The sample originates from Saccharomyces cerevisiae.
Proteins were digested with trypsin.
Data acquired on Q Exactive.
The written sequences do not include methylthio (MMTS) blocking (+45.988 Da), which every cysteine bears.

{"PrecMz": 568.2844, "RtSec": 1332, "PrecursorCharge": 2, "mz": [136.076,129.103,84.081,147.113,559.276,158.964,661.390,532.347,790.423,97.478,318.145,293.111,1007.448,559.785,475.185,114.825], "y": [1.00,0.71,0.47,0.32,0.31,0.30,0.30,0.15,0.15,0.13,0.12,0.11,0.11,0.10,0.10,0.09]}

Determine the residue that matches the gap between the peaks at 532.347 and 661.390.
Subtraction gives 129.043, which matches the residue mass of glutamate (E) (129.043).

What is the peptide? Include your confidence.
[Gln->pyro-Glu]-QAYEEEKKK
Confidence: firm, 99%

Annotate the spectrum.
84.081	Imm-K-NH3
129.103	y1-H2O
136.076	Imm-Y
147.113	y1
293.111	internal-YE
318.145	a3
475.185	b4
532.347	y4
559.276	prec-H2O++
661.390	y5
790.423	y6

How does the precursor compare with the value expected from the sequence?
The computed m/z is 568.2851; the error is therefore -1.3 ppm.